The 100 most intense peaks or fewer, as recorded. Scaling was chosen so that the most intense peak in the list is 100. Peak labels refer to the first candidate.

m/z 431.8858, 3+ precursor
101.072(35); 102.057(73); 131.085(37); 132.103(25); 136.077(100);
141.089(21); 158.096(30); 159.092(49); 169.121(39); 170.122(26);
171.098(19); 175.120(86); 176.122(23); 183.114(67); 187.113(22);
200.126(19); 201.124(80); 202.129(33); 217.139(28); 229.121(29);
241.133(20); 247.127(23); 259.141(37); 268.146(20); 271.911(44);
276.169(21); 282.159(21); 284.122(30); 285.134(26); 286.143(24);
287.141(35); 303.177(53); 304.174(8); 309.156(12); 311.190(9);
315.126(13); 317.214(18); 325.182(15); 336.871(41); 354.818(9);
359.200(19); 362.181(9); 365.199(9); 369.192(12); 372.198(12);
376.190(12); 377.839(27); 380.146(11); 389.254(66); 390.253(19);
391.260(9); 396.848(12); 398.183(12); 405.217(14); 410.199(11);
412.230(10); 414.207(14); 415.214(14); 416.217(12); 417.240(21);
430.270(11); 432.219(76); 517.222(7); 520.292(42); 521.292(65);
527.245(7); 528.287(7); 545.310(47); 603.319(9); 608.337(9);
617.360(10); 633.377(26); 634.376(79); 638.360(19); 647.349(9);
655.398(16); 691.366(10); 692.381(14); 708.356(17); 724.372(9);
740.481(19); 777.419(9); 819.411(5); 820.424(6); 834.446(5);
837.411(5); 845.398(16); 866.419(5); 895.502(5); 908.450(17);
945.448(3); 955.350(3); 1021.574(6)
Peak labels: [(175.120, "y1 +R"), (303.177, "y2 +Q"), (545.310, "y4 +LE"), (708.356, "y5 +Y"), (837.411, "y6 +E"), (908.450, "y7 +A"), (287.141, "b3 +SAQ"), (158.096, "y1-NH3"), (414.207, "y3-H2O"), (528.287, "y4-NH3"), (819.411, "y6-H2O"), (410.199, "y6-H2O^2+"), (845.398, "b8-NH3"), (259.141, "a3"), (101.072, "imm(Q)"), (102.057, "imm(E)"), (136.077, "imm(Y)"), (176.122, "y1 iso1")]
Peptide call: SAQVAEYLEQR
How sure: near certain, 99%
Theoretical neutral mass: 1292.6361 Da | Precursor error: -0.4 ppm | Intensity explained: 27% | Bond coverage: 7 of 10 | Precursor neutral mass: 1292.636 Da | Order taken from the database: S1-Q3, L8-E9

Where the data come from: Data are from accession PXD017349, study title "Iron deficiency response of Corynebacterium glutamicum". This one is from Corynebacterium glutamicum ATCC 13032. The study examines how the soil bacterium Corynebacterium glutamicum adjusts its proteome to iron limitation during growth in glucose minimal medium. Wild-type cells were grown with regular (36 µM) or low (1 µM) iron in biological triplicates, with technical replicates, and harvested in late exponential phase. They were analysed by shotgun nanoLC-MS/MS and SWATH-MS quantification. Sample conditions: strain: ATCC 13032; genotype: wild type; material: cells; medium: glucose minimal medium; time: late exponential phase; treatment: regular iron; dose: 36 µM iron. Cleaved with trypsin. Source instrument: TripleTOF 6600.